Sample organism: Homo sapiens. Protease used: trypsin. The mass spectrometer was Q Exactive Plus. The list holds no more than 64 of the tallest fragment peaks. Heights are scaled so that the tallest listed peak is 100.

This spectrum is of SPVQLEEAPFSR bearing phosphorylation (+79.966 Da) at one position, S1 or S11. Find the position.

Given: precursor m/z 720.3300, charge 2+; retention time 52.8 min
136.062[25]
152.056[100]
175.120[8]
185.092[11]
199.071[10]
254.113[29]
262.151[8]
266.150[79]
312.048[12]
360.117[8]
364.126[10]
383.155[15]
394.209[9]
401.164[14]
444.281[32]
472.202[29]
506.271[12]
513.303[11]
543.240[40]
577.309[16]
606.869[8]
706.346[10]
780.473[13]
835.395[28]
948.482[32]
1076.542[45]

The assignment to S1 agrees with y7 at 835.395, y8 at 948.482 and y9 at 1076.542, while the assignment to S11 does not. The answer is S1, corresponding to S[+79.9663]PVQLEEAPFSR.

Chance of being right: 0.99
Annotation:
y1	175.120
y2	262.151
b3-98	266.150
b3	364.126
b4-98	394.209
y4	506.271
y5	577.309
y6	706.346
y7	835.395
y8	948.482
y9	1076.542